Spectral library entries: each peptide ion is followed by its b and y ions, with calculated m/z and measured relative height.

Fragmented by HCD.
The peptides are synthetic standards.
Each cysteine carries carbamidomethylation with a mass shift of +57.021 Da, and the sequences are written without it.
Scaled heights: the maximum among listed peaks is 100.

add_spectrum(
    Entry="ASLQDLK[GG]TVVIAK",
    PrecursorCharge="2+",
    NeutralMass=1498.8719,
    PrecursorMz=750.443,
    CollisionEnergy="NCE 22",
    mz_array=[147.1128, 218.1499, 331.2340, 400.2191, 430.3024, 515.2460, 529.3708, 585.3299, 614.8666, 628.3301, 630.4185, 671.4086, 714.9247, 870.4680, 872.5564, 1070.5841, 1100.6674, 1169.6525, 1228.7260, 1282.7366],
    intensity_array=[45, 60, 61, 26, 40, 27, 12, 13, 75, 28, 47, 100, 32, 23, 54, 19, 97, 51, 27, 44],
    annotation=["y1", "y2", "y3", "b4", "y4", "b5", "y5", "b10 2+", "y10 2+", "b6", "y6", "y11 2+", "y12 2+", "b7", "y7", "b9", "y9", "b10", "y10", "b11"]
)

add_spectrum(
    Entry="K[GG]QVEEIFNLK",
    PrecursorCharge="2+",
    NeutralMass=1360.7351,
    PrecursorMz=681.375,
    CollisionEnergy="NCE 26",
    mz_array=[147.1128, 260.1969, 371.2037, 374.2398, 470.2722, 494.7585, 521.3082, 551.7800, 560.3058, 599.3148, 608.3220, 634.3923, 728.3574, 763.4349, 841.4414, 892.4775, 988.5098, 991.5459, 1102.5527, 1119.6045, 1215.6368],
    intensity_array=[12, 10, 37, 15, 34, 1, 25, 5, 1, 11, 3, 13, 10, 17, 18, 51, 12, 100, 16, 16, 11],
    annotation=["y1", "y2", "b2", "y3", "b3", "b7 2+", "y4", "b8 2+", "y9 2+", "b4", "b9 2+", "y5", "b5", "y6", "b6", "y7", "b7", "y8", "b8", "y9", "b9"]
)

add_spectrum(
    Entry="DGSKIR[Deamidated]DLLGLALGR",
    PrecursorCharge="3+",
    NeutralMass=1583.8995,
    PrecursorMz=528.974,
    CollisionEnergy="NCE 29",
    mz_array=[173.0557, 175.1190, 232.1404, 265.1765, 345.2245, 350.2292, 387.1931, 388.1827, 416.2616, 443.7351, 500.2771, 501.2667, 529.3456, 586.3671, 658.3519, 699.4512, 773.3788, 886.4629, 999.5469, 1056.5684],
    intensity_array=[2, 2, 5, 2, 14, 4, 9, 1, 35, 5, 1, 3, 15, 100, 2, 20, 21, 23, 2, 7],
    annotation=["b2", "y1", "y2", "y5 2+", "y3", "y7 2+", "b7 2+", "b4", "y4", "b8 2+", "b9 2+", "b5", "y5", "y6", "b6", "y7", "b7", "b8", "b9", "b10"]
)

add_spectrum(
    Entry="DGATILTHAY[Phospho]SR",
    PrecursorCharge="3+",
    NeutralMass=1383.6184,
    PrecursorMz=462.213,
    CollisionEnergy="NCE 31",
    mz_array=[173.0557, 175.1190, 244.0928, 262.1510, 345.1405, 357.1420, 407.6658, 464.2079, 505.1806, 520.7499, 571.2737, 576.2178, 606.7923, 635.3030, 713.2767, 809.4152, 814.3243, 927.4084, 1040.4924],
    intensity_array=[94, 8, 18, 3, 6, 100, 72, 93, 26, 53, 55, 81, 14, 8, 62, 2, 71, 38, 2],
    annotation=["b2", "y1", "b3", "y2", "b4", "y5 2+", "y6 2+", "y7 2+", "y3", "y8 2+", "y9 2+", "y4", "y10 2+", "y11 2+", "y5", "b8", "y6", "y7", "y8"]
)

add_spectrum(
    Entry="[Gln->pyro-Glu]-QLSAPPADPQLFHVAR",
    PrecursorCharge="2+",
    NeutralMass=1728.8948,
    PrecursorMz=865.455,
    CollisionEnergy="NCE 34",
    mz_array=[175.1190, 225.1234, 246.1561, 312.1554, 345.2245, 383.1925, 482.2834, 484.2773, 541.7907, 577.2980, 625.8356, 629.3518, 674.3621, 742.4359, 870.4944, 967.5472, 1082.5741, 1153.6113, 1250.6641, 1347.7168],
    intensity_array=[11, 4, 6, 19, 4, 11, 11, 11, 3, 2, 18, 13, 65, 10, 2, 100, 11, 7, 27, 14],
    annotation=["y1", "b2", "y2", "b3", "y3", "b4", "y4", "y8 2+", "y9 2+", "b6", "y11 2+", "y5", "y12 2+", "y6", "y7", "y8", "y9", "y10", "y11", "y12"]
)